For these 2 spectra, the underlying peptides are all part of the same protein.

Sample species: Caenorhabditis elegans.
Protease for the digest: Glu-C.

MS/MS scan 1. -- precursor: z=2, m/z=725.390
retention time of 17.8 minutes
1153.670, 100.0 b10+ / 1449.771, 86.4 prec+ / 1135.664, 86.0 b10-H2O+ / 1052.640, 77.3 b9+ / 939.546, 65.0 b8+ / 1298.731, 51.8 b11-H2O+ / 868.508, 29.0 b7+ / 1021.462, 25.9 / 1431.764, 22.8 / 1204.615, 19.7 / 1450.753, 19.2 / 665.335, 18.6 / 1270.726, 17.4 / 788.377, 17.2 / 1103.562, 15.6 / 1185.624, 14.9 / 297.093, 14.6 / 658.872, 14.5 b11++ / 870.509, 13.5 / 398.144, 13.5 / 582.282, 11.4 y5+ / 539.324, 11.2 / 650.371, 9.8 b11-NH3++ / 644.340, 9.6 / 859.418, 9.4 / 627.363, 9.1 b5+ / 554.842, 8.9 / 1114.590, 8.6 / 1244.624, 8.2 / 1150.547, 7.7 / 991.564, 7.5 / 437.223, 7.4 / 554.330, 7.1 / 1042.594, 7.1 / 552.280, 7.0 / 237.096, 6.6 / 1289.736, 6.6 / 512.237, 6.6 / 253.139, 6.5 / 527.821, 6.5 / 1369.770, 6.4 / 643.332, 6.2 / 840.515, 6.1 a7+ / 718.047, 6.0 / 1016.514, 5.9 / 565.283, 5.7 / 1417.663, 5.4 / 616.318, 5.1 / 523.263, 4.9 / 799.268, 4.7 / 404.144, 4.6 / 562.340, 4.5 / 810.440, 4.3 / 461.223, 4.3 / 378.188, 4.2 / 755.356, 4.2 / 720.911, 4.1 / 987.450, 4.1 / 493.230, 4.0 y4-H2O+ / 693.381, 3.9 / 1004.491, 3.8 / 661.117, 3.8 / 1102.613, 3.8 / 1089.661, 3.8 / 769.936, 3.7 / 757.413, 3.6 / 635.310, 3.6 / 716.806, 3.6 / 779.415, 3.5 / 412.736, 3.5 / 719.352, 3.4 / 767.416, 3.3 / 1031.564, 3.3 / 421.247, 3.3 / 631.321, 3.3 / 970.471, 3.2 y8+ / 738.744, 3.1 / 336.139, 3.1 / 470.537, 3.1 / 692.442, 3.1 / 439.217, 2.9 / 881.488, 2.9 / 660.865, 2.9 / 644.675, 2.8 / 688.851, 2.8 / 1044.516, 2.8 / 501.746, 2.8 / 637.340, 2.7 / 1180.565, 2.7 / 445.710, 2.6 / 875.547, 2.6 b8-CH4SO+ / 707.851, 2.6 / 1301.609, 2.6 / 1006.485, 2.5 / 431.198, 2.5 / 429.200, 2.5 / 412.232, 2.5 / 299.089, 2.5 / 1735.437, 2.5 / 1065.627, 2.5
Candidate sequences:
  IRPIM(ox)QIALTYD | very strong, 99%

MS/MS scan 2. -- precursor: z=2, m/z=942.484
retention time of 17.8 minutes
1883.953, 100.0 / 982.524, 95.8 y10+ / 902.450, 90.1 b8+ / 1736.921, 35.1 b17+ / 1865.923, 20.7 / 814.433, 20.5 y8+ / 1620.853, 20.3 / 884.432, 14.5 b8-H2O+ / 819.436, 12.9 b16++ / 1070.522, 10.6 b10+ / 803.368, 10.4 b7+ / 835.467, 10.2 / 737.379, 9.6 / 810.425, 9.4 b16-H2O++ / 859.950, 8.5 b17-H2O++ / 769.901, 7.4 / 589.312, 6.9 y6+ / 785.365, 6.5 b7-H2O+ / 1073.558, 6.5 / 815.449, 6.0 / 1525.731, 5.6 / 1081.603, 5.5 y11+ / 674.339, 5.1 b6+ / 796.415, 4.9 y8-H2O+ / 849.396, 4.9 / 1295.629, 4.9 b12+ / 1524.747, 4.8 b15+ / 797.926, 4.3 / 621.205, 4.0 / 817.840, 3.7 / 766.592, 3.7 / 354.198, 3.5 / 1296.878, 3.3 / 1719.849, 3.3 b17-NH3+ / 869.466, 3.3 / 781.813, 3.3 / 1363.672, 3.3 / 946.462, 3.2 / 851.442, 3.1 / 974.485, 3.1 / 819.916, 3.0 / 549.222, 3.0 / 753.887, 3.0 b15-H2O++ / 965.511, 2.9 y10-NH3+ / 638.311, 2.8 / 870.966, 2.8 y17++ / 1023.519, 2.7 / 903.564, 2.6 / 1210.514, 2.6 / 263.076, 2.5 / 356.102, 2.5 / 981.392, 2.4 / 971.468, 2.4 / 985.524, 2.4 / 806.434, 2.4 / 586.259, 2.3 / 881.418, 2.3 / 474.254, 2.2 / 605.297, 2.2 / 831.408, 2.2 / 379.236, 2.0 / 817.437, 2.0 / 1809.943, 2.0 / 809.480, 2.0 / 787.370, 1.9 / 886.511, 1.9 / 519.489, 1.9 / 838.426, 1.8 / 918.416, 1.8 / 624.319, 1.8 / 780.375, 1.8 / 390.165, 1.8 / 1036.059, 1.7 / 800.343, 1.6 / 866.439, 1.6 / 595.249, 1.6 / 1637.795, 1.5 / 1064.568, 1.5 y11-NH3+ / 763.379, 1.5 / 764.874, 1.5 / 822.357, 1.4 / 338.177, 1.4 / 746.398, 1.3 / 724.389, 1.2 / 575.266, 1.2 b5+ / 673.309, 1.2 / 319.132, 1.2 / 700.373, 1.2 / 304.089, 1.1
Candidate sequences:
  (ac)-TDKTSVEVPAPQAGTIVE | strong, 85%

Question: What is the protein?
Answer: Dihydrolipoyllysine-residue succinyltransferase component of 2-oxoglutarate dehydrogenase complex, mitochondrial (dlst-1, O45148).

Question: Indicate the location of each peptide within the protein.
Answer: TDKTSVEVPAPQAGTIVE (101-118), IRPIMQIALTYD (422-433).

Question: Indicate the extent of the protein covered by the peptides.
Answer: The covered part amounts to 30 of 463 residues (6%).